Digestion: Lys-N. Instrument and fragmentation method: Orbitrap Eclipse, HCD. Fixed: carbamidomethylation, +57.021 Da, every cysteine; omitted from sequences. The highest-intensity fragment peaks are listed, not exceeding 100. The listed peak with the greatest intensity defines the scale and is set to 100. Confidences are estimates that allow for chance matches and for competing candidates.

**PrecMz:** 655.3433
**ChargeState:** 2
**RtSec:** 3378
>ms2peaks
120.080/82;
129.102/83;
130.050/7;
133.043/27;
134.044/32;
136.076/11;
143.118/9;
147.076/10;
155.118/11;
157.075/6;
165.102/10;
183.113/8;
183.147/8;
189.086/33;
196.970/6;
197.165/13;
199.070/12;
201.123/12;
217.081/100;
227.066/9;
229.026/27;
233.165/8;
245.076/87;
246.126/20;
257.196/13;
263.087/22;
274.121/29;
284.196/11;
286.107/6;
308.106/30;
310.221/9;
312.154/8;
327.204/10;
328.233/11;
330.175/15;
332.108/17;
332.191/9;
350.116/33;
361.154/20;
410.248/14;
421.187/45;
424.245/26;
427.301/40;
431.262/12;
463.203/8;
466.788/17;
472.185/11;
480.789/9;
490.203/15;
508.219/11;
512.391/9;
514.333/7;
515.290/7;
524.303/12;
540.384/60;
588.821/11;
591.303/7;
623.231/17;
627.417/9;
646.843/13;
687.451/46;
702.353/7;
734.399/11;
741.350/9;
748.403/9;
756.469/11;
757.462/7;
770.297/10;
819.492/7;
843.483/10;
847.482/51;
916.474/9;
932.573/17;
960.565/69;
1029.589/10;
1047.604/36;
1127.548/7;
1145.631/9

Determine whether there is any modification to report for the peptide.
No reportable modification.

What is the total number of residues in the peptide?
It has 11 residues.

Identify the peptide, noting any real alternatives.
KKAVLFCLSED
Confidence: almost certain, 99%

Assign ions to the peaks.
mz,ion
217.081,int SE
245.076,y2-H2O
120.080,F immonium
960.565,b8
540.384,b5
847.482,b7
687.451,b6
421.187,int LFC
427.301,b4
1047.604,b9
189.086,int SE-CO
350.116,y3
134.044,y1
308.106,int FC
274.121,int CL
133.043,C(cam) immonium
424.245,b7++
263.087,y2
361.154,int CLS
246.126,int CL-CO
332.108,y3-H2O
932.573,a8
623.231,y5
257.196,b2
201.123,int LS
524.303,b9++
431.262,int AVLF
199.070,int SE-H2O
284.196,int AVL
328.233,b3
588.821,b10++
508.219,int FCLS
1029.589,b9-H2O
770.297,y6
480.789,b8++
512.391,a5
310.221,b3-H2O
463.203,y4
183.113,int LS-H2O
819.492,a7

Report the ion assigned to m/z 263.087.
The ion y2 gives the peak at m/z 263.087; it corresponds to the last 2 residues (ED), charge 1+.

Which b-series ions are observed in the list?
b2, b3, b4, b5, b6, b7, b8, b9 and b10.

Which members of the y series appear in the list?
y1, y2, y3, y4, y5 and y6.